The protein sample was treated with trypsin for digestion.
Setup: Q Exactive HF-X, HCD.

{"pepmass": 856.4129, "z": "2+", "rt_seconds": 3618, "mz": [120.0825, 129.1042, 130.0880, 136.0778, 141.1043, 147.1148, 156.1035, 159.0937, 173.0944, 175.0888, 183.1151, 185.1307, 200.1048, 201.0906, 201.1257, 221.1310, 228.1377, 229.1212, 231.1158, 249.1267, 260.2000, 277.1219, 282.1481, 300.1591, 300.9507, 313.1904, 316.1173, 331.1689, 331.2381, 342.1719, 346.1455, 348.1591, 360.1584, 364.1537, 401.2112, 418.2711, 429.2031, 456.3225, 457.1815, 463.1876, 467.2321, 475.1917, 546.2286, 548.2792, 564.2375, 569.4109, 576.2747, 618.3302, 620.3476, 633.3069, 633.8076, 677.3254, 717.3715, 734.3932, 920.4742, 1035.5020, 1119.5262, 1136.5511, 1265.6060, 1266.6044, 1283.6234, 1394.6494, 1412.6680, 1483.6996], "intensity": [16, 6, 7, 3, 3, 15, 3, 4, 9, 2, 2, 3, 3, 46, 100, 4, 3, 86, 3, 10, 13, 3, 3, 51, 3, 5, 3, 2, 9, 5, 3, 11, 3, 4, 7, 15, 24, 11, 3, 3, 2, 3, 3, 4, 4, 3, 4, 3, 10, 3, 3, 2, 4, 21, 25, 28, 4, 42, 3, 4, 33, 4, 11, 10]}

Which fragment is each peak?
* 201.1257 = a2
* 229.1212 = b2
* 300.1591 = b3
* 201.0906 = int AE
* 1136.5511 = y9
* 1283.6234 = y10
* 1035.5020 = y8
* 920.4742 = y7
* 429.2031 = b4
* 734.3932 = y6
* 120.0825 = imm(F)
* 418.2711 = y4
* 147.1148 = y1
* 260.2000 = y2
* 348.1591 = int AEF
* 1412.6680 = y11
* 620.3476 = y5
* 1483.6996 = y12
* 249.1267 = int FT
* 331.2381 = y3
* 173.0944 = int AE-CO
* 130.0880 = y1-NH3
* 401.2112 = a4
* 129.1042 = y1-H2O
* 364.1537 = int FTD
* 159.0937 = imm(W)
* 576.2747 = b5
* 1266.6044 = y10-NH3
* 1119.5262 = y9-NH3
* 221.1310 = int FT-CO
* 548.2792 = a5
* 717.3715 = y6-NH3
* 1394.6494 = y11-H2O
* 633.8076 = y10-H2O^2 13C
* 231.1158 = int FT-H2O
* 282.1481 = b3-H2O
* 633.3069 = y10-H2O^2
* 1265.6060 = y10-H2O
* 277.1219 = int EF
* 185.1307 = int IA
* 346.1455 = int FTD-H2O
* 677.3254 = b6

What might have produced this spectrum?
DIAEFTDWNW[Oxidation]SALK
Confidence: very likely
Other candidates: none found

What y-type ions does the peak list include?
y1, y2, y3, y4, y5, y6, y7, y8, y9, y10, y11 and y12.

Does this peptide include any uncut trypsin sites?
No missed cleavages.

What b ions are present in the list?
b2, b3, b4, b5 and b6.